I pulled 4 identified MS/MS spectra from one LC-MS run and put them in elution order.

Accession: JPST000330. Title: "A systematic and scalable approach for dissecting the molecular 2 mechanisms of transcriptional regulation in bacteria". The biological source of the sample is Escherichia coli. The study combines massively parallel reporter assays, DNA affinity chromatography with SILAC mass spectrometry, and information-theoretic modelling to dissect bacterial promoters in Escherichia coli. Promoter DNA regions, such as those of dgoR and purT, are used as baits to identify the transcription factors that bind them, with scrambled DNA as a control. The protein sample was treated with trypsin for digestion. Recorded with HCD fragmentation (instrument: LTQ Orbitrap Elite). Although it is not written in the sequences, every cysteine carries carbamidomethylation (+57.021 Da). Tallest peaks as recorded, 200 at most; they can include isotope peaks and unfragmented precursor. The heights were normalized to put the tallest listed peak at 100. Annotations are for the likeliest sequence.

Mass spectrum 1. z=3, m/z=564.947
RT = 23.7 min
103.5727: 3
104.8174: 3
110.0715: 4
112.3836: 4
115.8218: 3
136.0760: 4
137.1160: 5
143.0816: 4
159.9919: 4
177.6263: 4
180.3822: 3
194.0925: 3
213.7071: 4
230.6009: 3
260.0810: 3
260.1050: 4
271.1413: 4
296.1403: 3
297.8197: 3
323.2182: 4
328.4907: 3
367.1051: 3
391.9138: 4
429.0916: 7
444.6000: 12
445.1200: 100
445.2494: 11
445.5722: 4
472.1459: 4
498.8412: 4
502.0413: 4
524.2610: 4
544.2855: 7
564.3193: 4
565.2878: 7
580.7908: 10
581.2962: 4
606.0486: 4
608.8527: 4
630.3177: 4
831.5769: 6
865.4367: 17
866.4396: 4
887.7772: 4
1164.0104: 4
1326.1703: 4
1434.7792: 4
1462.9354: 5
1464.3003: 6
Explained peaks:
323.2182,y3
865.4367,y8
580.7908,y11²⁺
630.3177,y12²⁺
143.0816,b2
271.1413,b3
137.1160,y1-H2O
110.0715,imm. H
136.0760,imm. Y
581.2962,y11²⁺ 13C
866.4396,y8 13C
Potential peptides:
1) AAQYVASHPGEVCPAK[Label:13C(6)15N(2)]	probable, 90%

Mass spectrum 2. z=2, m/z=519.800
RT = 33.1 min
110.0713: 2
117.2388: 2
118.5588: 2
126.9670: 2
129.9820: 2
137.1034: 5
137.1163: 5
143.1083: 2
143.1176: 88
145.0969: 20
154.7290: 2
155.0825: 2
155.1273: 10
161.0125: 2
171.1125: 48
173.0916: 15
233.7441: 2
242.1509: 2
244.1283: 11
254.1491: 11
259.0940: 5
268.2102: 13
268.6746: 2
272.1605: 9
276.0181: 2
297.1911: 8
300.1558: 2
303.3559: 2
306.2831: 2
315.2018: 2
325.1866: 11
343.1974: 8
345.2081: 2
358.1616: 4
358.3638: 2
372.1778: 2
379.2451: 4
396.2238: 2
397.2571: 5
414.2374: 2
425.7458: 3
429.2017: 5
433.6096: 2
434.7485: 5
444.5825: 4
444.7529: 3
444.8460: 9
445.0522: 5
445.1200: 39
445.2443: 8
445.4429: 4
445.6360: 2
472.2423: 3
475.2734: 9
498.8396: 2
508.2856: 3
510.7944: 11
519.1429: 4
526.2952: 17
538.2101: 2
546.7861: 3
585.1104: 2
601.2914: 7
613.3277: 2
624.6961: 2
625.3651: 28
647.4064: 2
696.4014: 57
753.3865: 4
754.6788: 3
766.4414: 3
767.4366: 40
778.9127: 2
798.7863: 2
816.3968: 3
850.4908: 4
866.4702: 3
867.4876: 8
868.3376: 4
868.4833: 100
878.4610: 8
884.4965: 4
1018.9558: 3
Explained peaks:
155.1273,y1
268.2102,y2
397.2571,y3
526.2952,y4
625.3651,y5
696.4014,y6
767.4366,y7
868.4833,y8
434.7485,y8²⁺
171.1125,b2
272.1605,b3
343.1974,b4
414.2374,b5
137.1163,y1-H2O
379.2451,y3-H2O
508.2856,y4-H2O
425.7458,y8-H2O²⁺
475.2734,y9-H2O²⁺
254.1491,b3-H2O
325.1866,b4-H2O
396.2238,b5-H2O
753.3865,b8-H2O
866.4702,b9-H2O
143.1176,a2
315.2018,a4
510.7944,precursor-H2O²⁺
145.0969,int. TA-CO
155.0825,int. TA-H2O
173.0916,int. TA
242.1509,int. AAV
244.1283,int. TAA
259.0940,int. EE
300.1558,int. AVE
358.1616,int. VEE
372.1778,int. EEL
Potential peptides:
1) AVTAAVEELK[Label:13C(6)15N(2)]	confident, 99%

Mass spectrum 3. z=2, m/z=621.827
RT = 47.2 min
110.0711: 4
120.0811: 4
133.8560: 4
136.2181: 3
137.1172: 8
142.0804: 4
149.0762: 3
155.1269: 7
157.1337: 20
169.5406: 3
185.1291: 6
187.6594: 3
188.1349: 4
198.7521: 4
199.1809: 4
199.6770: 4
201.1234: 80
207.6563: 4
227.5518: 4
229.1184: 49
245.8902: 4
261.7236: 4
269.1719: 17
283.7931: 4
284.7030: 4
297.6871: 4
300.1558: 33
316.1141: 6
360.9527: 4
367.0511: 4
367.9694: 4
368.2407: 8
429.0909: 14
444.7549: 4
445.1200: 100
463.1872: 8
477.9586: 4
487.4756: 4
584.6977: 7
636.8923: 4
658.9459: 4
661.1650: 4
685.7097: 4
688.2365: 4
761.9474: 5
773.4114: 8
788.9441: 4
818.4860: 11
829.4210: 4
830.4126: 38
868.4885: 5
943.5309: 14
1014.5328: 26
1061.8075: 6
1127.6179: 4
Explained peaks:
155.1269,y1
269.1719,y2
368.2407,y3
830.4126,y7
1014.5328,y9
1127.6179,y10
229.1184,b2
300.1558,b3
137.1172,y1-H2O
201.1234,a2
157.1337,int. IA-CO
185.1291,int. IA
316.1141,int. GEE
120.0811,imm. F
Potential peptides:
1) DIALGEEFVNK[Label:13C(6)15N(2)]	confident, 99%

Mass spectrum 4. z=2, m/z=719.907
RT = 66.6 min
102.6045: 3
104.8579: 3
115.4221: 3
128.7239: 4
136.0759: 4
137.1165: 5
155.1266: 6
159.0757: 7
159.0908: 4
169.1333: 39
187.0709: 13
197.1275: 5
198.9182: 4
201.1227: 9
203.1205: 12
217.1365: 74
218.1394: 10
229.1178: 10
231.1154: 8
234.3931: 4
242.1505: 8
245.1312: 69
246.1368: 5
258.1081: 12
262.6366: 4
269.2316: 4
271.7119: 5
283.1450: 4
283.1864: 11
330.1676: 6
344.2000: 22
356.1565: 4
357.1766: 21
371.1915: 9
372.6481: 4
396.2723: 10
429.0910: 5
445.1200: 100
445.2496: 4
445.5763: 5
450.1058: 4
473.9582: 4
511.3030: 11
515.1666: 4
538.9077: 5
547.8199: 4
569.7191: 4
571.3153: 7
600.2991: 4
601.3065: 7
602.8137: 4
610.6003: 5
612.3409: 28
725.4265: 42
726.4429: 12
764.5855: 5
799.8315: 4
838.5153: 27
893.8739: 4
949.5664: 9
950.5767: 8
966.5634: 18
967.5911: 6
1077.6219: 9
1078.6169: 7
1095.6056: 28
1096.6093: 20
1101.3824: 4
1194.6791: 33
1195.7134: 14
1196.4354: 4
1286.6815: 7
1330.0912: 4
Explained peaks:
155.1266,y1
283.1864,y2
396.2723,y3
511.3030,y4
612.3409,y5
725.4265,y6
838.5153,y7
966.5634,y8
1095.6056,y9
1194.6791,y10
245.1312,b2
344.2000,b3
601.3065,b5
137.1165,y1-H2O
1077.6219,y9-H2O
217.1365,a2
201.1227,int. VE-CO
203.1205,int. MV-CO
229.1178,int. VE
231.1154,int. MV
242.1505,int. QI
258.1081,int. EQ
330.1676,int. LTD
357.1766,int. VEQ
371.1915,int. EQI
218.1394,a2 13C
246.1368,b2 13C
1078.6169,y9-H2O 13C
1096.6093,y9 13C
Potential peptides:
1) LMVEQILTDLQK[Label:13C(6)15N(2)]	confident, 99%